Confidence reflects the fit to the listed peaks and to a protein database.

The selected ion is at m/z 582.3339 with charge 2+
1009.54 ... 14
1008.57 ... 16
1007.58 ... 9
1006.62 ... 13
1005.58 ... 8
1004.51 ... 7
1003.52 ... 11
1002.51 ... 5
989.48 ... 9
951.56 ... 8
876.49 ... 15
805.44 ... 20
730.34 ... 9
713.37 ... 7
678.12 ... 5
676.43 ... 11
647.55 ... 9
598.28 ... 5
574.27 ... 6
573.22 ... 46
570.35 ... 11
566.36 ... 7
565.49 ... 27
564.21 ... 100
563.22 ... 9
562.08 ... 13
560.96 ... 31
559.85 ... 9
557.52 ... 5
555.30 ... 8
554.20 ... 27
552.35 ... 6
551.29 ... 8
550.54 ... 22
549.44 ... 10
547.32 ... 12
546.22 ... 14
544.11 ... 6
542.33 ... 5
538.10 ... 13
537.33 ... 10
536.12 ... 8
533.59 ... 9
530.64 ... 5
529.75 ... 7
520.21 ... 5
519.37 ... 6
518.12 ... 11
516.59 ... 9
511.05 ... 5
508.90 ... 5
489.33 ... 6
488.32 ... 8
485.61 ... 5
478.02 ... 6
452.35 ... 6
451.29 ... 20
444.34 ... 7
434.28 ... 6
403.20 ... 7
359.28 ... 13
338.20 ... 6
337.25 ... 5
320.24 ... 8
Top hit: (tmtpro)-ELEEALR
Conf.: medium, 70%
Runners-up: (tmtpro)-ELEEAIR [very low, 20%]
I/L variants: identical fragment masses.
Measured neutral mass: 1162.653 Da
Identified fragments under the best match: 359.28 -> y(3) | 488.32 -> y(4) | 730.34 -> y(6) | 434.28 -> b(1) | 547.32 -> b(2) | 676.43 -> b(3) | 805.44 -> b(4) | 876.49 -> b(5) | 989.48 -> b(6) | 713.37 -> y(6)-NH3 | 519.37 -> a(2) | 573.22 -> parent-H2O²⁺

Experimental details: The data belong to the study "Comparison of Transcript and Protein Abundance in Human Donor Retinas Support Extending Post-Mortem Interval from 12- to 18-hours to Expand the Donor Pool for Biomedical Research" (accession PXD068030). Taxonomy: Homo sapiens. enzyme=trypsin. MS/MS on Orbitrap Eclipse, fragmentation by CID. Fragment tolerance: 0.5 m/z.